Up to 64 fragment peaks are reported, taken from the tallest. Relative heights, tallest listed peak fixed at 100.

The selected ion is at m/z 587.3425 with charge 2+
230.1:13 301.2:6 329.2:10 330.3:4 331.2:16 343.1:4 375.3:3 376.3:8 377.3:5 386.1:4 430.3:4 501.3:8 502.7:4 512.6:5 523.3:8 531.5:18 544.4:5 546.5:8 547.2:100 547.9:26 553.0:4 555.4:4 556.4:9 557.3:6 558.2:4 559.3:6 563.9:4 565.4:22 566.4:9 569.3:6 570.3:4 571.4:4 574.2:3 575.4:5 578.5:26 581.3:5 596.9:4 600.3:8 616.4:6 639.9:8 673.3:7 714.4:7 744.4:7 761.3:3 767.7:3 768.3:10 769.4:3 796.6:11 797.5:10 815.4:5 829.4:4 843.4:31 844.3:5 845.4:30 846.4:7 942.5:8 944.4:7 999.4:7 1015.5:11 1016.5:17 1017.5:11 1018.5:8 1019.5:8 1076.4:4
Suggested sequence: (tmt)-VTAVNEVGR
Reliability: 0.99
Elemental formula: C47[13C]4H89N14[15N]O16; Precursor mass error: -1.0 ppm; Intensity explained: 31%; Cleavages seen: 8 of 8; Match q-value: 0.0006; Species: Mus musculus; Stretches of unproven order: none
Peak labels: a1 (301.2) | b1 (329.2) | y3 (331.2) | b2 (430.3) | b3 (501.3) | y5 (574.2) | p-H2O^2 (578.5) | b4 (600.3) | y6 (673.3) | b5 (714.4) | y7 (744.4) | a6 (815.4) | b6 (843.4) | b6 iso1 (844.3) | y8 (845.4) | y8 iso1 (846.4) | b7 (942.5) | b8 (999.4)

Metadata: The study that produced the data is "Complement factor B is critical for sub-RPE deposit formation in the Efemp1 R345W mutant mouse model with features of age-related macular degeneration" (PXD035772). Derived from Mus musculus. The digest was prepared with trypsin. Spectra were recorded on Orbitrap Fusion Lumos using CID fragmentation. Fragments were measured at unit resolution, so match them within 0.5 m/z.